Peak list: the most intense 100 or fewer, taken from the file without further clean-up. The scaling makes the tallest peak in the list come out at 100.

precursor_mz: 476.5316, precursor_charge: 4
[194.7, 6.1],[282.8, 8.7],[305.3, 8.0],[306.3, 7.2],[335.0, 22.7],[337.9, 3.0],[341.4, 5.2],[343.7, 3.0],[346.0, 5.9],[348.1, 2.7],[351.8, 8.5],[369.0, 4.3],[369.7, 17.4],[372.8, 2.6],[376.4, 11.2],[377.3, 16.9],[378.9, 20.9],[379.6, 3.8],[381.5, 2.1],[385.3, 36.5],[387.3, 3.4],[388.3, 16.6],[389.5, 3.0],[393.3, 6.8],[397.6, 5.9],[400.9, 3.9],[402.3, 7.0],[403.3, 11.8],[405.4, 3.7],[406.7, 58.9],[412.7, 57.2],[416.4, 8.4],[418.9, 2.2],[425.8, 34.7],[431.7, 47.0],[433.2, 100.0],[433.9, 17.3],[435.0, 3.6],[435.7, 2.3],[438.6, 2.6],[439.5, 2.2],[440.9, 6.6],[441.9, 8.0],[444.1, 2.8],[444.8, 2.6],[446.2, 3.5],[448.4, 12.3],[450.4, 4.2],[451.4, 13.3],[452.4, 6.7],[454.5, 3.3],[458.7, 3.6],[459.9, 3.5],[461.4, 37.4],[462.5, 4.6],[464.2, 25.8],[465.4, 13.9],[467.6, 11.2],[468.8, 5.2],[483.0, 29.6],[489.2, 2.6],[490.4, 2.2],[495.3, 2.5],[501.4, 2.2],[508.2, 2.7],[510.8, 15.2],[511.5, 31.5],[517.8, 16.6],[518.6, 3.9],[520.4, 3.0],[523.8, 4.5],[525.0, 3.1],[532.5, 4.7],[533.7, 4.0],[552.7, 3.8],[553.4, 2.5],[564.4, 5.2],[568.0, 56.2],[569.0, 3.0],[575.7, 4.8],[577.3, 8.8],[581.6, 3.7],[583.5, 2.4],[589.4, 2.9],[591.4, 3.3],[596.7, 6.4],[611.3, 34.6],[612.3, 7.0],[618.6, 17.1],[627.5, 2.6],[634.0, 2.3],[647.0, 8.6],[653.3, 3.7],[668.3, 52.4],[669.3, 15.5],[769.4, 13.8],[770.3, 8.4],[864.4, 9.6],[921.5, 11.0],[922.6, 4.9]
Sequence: K[+304.2071]K[+304.2071]VGLTGFEC[+57.0215]R, 55% / [+304.2071]-KK[+304.2071]VGLTGFEC[+57.0215]R, 40%
Positional isomers that this scan does not fully resolve.
Source protein: AN1-type zinc finger protein 6 (ZFAND6, Q6FIF0) | Protein positions: 154-164 | Precursor neutral mass: 1902.097 Da
Ion assignments, taking the likeliest candidate: 335.0 (y(2) or y(5)^2), 376.4 (y(6)-H2O^2), 385.3 (y(6)^2), 405.4 (a(1)), 412.7 (b(6)^3), 431.7 (b(7)^3), 441.9 (y(7)^2), 446.2 (y(3)-H2O), 461.4 (y(8)-H2O^2), 464.2 (y(3)), 483.0 (b(3)^2), 511.5 (b(4)^2), 568.0 (b(5)^2), 577.3 (b(10)^3), 611.3 (y(4)), 612.3 (y(4) M+1), 618.6 (b(6)^2), 647.0 (b(7)^2), 668.3 (y(5)), 669.3 (y(5) M+1), 769.4 (y(6)), 770.3 (y(6) M+1)

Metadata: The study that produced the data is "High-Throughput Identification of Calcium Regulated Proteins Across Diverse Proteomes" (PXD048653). Sampled organism(s): Homo sapiens. Conditions of this sample: strain: HEK293T; material: cell lysate, soluble fraction after heating; treatment: thermal gradient 42-62 °C (PISA); fraction: 2. Digestion: trypsin. Fragmentation by CID; spectra measured on Orbitrap Eclipse. Fragment masses are of low resolution, good to about 0.5 m/z.